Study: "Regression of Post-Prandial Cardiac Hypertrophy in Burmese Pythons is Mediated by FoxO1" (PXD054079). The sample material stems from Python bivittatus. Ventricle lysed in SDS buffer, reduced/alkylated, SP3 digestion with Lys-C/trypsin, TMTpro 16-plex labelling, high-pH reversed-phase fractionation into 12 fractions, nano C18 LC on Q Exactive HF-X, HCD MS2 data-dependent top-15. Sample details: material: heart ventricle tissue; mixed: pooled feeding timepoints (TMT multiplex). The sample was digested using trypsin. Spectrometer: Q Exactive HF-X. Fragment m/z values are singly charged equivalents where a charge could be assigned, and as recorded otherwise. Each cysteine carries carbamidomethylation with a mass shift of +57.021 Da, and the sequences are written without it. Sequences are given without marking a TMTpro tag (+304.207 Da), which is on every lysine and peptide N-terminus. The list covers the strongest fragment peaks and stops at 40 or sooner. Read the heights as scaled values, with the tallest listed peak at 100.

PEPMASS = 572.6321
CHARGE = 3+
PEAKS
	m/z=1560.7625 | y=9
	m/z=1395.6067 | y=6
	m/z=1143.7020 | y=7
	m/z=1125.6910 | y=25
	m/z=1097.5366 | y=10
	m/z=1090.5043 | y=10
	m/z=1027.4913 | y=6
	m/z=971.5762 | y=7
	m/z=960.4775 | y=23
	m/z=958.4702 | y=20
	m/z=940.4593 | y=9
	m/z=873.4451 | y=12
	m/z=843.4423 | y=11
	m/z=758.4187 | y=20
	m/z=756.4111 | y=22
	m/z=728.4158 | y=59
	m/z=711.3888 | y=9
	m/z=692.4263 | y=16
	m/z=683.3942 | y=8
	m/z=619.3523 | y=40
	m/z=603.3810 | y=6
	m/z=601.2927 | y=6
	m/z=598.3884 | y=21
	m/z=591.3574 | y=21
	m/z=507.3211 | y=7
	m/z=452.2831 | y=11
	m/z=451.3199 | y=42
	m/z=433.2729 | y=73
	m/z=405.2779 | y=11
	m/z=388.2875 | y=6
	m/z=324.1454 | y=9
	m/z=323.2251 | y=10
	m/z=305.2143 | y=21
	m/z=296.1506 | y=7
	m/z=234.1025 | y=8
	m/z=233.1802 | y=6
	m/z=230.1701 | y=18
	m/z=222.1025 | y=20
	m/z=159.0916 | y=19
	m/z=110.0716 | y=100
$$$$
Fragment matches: 110.07 (immonium H); 433.27 (b1); 728.42 (a3); 451.32 (y1); 619.35 (b2); 960.48 (y5); 756.41 (b3); 591.36 (a2); 598.39 (y2); 305.21 (whole tag); 758.42 (y3); 958.47 (b5); 159.09 (immonium W); 873.45 (y4); 405.28 (a1); 843.44 (b4); 1097.54 (y6); 324.15 (int. WH); 940.46 (b5-H2O); 296.15 (int. WH-CO)
Call: QWHSDCFK 99%
Mods: only the fixed ones
Monoisotopic mass: 1714.8747 Da
Explained intensity: 73%
Backbone bonds with an ion: 7 of 7
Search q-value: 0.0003
Protein match: Four and a half LIM domains protein 5 isoform X1 (LOC103055924, A0A9F5N2D5)
Location: 244-251
Taxon: Python bivittatus
Observed mass: 1714.874 Da
Stretches of unproven order: none